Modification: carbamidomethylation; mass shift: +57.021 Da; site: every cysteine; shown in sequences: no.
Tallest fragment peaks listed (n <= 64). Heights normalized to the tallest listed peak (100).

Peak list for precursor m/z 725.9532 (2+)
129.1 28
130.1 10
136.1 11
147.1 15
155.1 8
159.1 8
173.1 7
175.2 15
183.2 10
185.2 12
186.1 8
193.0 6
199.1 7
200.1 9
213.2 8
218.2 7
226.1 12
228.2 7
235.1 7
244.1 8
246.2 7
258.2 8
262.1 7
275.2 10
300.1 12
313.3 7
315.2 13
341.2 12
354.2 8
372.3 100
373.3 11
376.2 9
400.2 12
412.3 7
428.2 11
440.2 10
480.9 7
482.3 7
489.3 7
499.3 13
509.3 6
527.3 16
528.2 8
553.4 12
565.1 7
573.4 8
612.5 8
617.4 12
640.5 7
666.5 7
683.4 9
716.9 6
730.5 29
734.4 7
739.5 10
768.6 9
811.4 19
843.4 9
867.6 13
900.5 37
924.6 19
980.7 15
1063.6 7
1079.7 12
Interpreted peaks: 147.1 y1 +K | 218.2 y2 +A | 275.2 y3 +G | 372.3 y4 +P | 683.4 y7 +VLV | 811.4 y9 +GA | 924.6 y10 +I | 200.1 b2 +KA | 315.2 b3 +D | 428.2 b4 +L | 527.3 b5 +V | 640.5 b6 +I | 768.6 b8 +GA | 867.6 b9 +V | 980.7 b10 +L | 1079.7 b11 +V | 129.1 y1-18 | 258.2 y3-17 | 354.2 y4-18 | 666.5 y7-17 | 183.2 b2-17 | 509.3 b5-18 | 400.2 a4 | 499.3 a5 | 612.5 a6 | 617.4 b13^2 or y13-18^2 | 716.9 parent-18^2 | 373.3 y4 iso1
ID: KADLVIGAVLVPGAK
Assignment confidence: firm
Modified residues: none
Molecular formula: C67H119N17O18
Theoretical neutral mass: 1449.8919 Da
Explained intensity: 53%
Bonds covered: 12 of 14
Organism: Mycolicibacterium smegmatis
Stretches of unproven order: K1-A2, G7-A8

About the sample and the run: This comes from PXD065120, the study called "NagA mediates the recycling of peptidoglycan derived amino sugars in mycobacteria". The analysed material came from Mycolicibacterium smegmatis. Sample conditions: material: whole cells; medium: Middlebrook 7H9; time: mid-exponential phase (OD600 0.8); genotype: nagA deletion mutant. The proteins underwent trypsin digestion. What were the spectra measured on? Orbitrap Fusion. MS2 resolution: low (0.5 m/z tolerance).